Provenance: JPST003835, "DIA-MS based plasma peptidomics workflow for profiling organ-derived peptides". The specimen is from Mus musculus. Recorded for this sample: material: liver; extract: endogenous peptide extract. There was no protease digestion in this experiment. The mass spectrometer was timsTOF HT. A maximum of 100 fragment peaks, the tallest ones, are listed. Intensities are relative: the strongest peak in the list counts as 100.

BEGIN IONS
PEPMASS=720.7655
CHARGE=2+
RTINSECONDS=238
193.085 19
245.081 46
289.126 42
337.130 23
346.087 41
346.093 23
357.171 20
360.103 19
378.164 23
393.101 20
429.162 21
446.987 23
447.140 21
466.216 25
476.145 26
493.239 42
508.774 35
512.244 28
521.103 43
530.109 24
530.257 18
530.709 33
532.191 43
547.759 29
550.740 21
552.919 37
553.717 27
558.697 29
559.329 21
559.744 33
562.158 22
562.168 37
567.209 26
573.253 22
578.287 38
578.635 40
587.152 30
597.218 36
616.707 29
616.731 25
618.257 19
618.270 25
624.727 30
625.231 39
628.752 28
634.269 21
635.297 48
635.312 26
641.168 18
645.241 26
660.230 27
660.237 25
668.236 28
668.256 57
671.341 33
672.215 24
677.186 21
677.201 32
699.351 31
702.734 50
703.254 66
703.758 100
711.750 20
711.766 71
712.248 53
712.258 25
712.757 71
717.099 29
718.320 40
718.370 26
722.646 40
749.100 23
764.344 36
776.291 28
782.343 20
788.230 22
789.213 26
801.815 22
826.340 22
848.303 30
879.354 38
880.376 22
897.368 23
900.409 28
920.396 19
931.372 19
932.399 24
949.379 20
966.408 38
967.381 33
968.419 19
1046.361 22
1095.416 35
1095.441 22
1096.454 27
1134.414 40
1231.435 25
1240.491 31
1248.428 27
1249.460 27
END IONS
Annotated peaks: 193.085 is y2+, 346.087 is b3+, 360.103 is DDE internal, 378.164 is y4+, 532.191 is b9++, 558.697 is b10-H2O++, 562.158 is b5+, 597.218 is y11-NH3++, 618.270 is y6-NH3+, 624.727 is b11++, 625.231 is b11++ iso1, 635.297 is y6+, 668.236 is b12++, 677.186 is b6+, 711.766 is precursor-H2O++, 712.248 is precursor-NH3++, 764.344 is y7+, 788.230 is b7-H2O+, 879.354 is y8+, 949.379 is y9-NH3+, 966.408 is y9+, 1046.361 is b9-NH3+, 1095.441 is y10+, 1096.454 is y10+ iso1, 1134.414 is b10+, 1231.435 is b11-NH3+, 1248.428 is b11+
Hits: {"DDDESDEKEANSS": 0.99}
PTMs: none
Chemical formula: C53H81N15O32
Calculated mass: 1439.5172 Da
Precursor mass error: -0.5 ppm
Matched intensity: 28%
Backbone bonds with an ion: 9 of 12